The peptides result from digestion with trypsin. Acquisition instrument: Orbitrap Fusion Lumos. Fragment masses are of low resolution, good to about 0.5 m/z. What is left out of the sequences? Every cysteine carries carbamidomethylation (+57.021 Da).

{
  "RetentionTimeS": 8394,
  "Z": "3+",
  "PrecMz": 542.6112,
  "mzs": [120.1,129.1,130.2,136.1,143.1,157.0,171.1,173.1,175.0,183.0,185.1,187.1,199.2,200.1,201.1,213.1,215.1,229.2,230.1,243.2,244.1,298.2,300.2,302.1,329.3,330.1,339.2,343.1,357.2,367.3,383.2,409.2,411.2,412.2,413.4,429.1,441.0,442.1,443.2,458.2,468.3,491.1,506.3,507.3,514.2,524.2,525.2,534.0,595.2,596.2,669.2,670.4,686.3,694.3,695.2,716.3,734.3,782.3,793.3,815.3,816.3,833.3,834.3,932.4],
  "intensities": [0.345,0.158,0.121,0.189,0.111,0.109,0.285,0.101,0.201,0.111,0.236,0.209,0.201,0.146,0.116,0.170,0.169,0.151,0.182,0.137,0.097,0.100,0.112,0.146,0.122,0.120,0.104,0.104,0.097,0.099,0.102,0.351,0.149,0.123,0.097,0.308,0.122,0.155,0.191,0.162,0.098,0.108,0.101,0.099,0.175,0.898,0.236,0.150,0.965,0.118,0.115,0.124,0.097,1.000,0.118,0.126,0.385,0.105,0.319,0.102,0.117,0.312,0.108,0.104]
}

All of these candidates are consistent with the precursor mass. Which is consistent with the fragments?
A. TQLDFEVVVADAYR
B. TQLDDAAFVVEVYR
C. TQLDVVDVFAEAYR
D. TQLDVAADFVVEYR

A: TQLDFEVVVADAYR. Matched ions (b and y): 13 for A, 4 for B, 5 for C and 4 for D.

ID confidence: 0.99
Marked peaks: 175.0: y1 | 409.2: y3 | 524.2: y4 | 595.2: y5 | 298.2: y5^2 | 694.3: y6 | 793.3: y7 | 230.1: b2 | 343.1: b3 | 458.2: b4 | 734.3: b6 | 833.3: b7 | 932.4: b8 | 157.0: y1-H2O | 716.3: b6-H2O | 120.1: immonium F | 136.1: immonium Y | 525.2: y4 M+1 | 596.2: y5 M+1 | 695.2: y6 M+1 | 834.3: b7 M+1